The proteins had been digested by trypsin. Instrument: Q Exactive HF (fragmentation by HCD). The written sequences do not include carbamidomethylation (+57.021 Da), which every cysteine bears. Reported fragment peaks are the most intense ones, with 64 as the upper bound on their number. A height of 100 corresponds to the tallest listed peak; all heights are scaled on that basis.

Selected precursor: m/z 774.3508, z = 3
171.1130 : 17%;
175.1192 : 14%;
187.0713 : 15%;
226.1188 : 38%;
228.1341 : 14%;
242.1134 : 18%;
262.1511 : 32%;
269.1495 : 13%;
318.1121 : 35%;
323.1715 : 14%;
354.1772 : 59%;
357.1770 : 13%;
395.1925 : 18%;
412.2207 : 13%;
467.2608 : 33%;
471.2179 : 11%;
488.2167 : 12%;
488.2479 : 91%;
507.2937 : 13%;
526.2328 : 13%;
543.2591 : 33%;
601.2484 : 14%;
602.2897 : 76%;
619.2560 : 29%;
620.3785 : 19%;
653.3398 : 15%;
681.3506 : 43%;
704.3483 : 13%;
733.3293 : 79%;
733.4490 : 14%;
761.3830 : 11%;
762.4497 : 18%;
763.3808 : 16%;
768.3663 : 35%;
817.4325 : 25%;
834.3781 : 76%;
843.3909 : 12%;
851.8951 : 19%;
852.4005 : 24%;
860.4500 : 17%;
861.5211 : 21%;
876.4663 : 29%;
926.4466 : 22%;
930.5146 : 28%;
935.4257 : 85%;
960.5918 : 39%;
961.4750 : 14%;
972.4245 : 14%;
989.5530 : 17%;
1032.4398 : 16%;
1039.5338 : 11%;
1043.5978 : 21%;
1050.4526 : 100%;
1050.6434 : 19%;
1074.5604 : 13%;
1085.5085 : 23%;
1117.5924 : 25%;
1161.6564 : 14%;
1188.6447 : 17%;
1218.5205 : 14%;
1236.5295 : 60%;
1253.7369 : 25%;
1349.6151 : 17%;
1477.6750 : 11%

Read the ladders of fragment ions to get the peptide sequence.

Precursor neutral mass is 2320.031 Da (m/z 774.3508, charge state 3+).

Series: y; read from: C-terminus; start: water plus a proton (19.018):
y1 175.1192: +156.1014 = R
y2 262.1511: +87.0319 = S
y4 488.2479: +226.0968 = a gap, perhaps E + P
y5 602.2897: +114.0418 = N
y6 733.3293: +131.0396 = M
y7 834.3781: +101.0488 = T
y8 935.4257: +101.0476 = T
y9 1050.4526: +115.0269 = D
y10 1236.5295: +186.0769 = W
y11 1349.6151: +113.0856 = L/I
y12 1477.6750: +128.0599 = Q
From the end of the y ladder to the whole peptide (MH+): 843.36 = an unread stretch

The b series is read from the N-terminus and starts from a proton (1.007):
b2 171.1130: +170.1057 = a gap, perhaps A + V, or G + L/I
b3 228.1341: +57.0211 = G
b4 357.1770: +129.0429 = E
b5 488.2167: +131.0397 = M
b6 619.2560: +131.0393 = M
b? 972.4245: +353.1685 = an unread stretch
b? 1085.5085: +113.0840 = L/I

Given the precursor mass, the b ion at 619.2560 and the y ion at 1477.6750 break bonds that are 225.11 apart: a gap, perhaps P + Q

So far the sequence reads (170.1057 Da)GEMM(225.11 Da)QLWDTTMN(226.0968 Da)SR, with masses in place of the unread parts. Any L could be I.

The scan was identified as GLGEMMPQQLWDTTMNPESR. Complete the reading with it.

170.1057: GL, 170.106 by calculation
225.11: PQ, 225.111 by calculation
226.0968: PE, 226.095 by calculation
Total: 2320.029 Da calculated, 2320.031 Da from the precursor.

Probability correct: 0.99
Explained peaks: b2 171.1130 | y1 175.1192 | GE internal 187.0713 | PQ internal 226.1188 | b3 228.1341 | y2 262.1511 | GEM internal 318.1121 | PQQ internal 354.1772 | b4 357.1770 | PQQL internal 467.2608 | y4-NH3 471.2179 | b5 488.2167 | y4 488.2479 | QLWD internal 543.2591 | b6-H2O 601.2484 | y5 602.2897 | b6 619.2560 | PQQLW internal 653.3398 | y6 733.3293 | PQQLWD internal 768.3663 | y7 834.3781 | y14-NH3^2 843.3909 | y14^2 851.8951 | y14^2 isotope 852.4005 | y8 935.4257 | b9 972.4245 | y9-H2O 1032.4398 | y9 1050.4526 | b10 1085.5085 | y10-H2O 1218.5205 | y10 1236.5295 | y11 1349.6151 | y12 1477.6750